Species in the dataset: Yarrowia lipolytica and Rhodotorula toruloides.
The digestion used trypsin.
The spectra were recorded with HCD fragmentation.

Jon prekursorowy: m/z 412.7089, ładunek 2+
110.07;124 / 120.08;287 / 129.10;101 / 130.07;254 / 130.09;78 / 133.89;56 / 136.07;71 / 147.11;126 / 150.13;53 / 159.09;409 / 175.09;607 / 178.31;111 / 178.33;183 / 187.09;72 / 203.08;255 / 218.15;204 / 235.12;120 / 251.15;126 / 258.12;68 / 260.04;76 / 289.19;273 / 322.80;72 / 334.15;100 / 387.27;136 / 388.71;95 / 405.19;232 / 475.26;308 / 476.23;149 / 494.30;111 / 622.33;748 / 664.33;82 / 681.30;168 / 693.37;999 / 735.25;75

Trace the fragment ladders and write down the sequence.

Charge 2+ and m/z 412.7089 put the neutral mass of the precursor at 823.403 Da.

y ions: C-terminus first, starting mass water plus a proton (19.018):
y1 147.11: +128.09 = K
y2 218.15: +71.04 = A
y3 289.19: +71.04 = A
y4 475.26: +186.07 = W
y5 622.33: +147.07 = F
y6 693.37: +71.04 = A
Remaining mass between the last y ion and MH+: 131.04 = M

The matching peptide is MAFWAAK; 823.405 Da is its calculated mass.

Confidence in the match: very high
Peaks accounted for: y1 (147.11), y2 (218.15), y3 (289.19), y4 (475.26), y5 (622.33), y6 (693.37), b2 (203.08), y1-H2O (129.10), y1-NH3 (130.09), a2 (175.09), int. WA (258.12), int. FW (334.15), int. AFW (405.19), int. AFWA (476.23), imm. F (120.08), imm. W (159.09)